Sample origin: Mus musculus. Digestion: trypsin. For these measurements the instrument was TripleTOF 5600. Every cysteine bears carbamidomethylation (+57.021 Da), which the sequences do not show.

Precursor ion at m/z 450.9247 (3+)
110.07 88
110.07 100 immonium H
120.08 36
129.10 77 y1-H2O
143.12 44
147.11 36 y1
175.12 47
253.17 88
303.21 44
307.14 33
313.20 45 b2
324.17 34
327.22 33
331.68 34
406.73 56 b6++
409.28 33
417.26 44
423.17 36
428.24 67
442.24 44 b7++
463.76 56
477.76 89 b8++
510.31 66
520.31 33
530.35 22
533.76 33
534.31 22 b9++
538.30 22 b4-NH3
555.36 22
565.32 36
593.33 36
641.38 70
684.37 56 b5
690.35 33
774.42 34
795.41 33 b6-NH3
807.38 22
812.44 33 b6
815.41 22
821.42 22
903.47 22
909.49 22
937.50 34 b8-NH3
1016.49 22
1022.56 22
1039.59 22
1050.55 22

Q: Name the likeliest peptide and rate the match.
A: RRLEEQAALHK, 0.99

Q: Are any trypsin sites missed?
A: 2, on the C-terminal side of R1 and R2.

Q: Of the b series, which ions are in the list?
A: b2, b5, b6, b7, b8 and b9.

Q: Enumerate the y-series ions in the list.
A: y1.